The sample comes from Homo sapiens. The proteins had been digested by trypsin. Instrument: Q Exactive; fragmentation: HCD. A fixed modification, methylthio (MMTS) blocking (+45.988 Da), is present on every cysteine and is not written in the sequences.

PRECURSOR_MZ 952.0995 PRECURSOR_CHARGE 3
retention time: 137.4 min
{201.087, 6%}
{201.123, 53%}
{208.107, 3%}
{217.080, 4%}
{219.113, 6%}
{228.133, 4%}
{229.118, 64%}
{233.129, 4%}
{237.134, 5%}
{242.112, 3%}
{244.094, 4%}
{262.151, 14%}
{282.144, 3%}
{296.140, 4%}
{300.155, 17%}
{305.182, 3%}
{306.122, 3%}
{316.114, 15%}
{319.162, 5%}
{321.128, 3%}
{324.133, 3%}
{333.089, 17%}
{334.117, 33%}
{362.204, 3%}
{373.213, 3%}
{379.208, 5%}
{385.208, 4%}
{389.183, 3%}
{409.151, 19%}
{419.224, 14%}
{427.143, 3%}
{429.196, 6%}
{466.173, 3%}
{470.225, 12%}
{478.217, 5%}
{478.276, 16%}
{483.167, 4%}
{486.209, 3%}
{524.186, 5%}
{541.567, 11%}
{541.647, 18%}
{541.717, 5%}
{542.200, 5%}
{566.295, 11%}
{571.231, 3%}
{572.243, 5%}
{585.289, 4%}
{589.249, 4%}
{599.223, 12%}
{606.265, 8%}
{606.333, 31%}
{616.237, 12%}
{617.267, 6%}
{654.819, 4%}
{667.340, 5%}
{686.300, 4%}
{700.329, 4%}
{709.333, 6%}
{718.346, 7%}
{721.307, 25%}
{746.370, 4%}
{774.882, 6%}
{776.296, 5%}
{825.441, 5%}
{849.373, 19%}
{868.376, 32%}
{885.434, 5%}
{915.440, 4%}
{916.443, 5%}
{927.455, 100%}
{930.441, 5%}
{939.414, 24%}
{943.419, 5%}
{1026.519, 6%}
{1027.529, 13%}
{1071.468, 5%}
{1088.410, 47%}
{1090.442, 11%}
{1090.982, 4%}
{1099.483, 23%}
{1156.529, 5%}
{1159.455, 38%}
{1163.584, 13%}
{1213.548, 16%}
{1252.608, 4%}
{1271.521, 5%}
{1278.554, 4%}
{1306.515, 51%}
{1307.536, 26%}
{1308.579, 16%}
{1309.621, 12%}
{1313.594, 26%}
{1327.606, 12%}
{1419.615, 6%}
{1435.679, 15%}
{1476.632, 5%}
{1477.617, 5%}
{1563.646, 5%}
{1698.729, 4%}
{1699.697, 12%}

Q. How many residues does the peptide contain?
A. Residues: 27.

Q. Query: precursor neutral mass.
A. Taking the proton mass 1.00728 off the m/z and then multiplying by 3 gives 2853.277 Da.

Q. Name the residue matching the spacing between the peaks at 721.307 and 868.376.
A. The gap is 147.069, which matches phenylalanine (F), residue mass 147.068.

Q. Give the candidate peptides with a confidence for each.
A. VHAAVQPGSLDSESGIFACAFDQSESR (prob. 0.99)

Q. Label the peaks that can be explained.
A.
- 262.15: y2
- 721.31: y6
- 868.38: y7
- 939.41: y8
- 1088.41: y9
- 1159.46: y10
- 1306.52: y11
- 1419.62: y12
- 1476.63: y13
- 1563.65: y14
- 237.13: b2
- 379.21: b4
- 478.28: b5
- 606.33: b6
- 1435.68: b15
- 718.35: b15++
- 774.88: b16++
- 589.25: y5-NH3
- 709.33: b15-H2O++
- 242.11: int(PGS)
- 470.23: int(PGSLD)

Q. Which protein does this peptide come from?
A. Pleiotropic regulator 1 (PLRG1, O43660), residues 450 to 476.

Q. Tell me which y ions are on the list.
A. y2, y6, y7, y8, y9, y10, y11, y12, y13 and y14.

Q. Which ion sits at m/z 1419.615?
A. For m/z 1419.615, the assignment is y12: the last 12 residues (IFACAFDQSESR), charge 1+.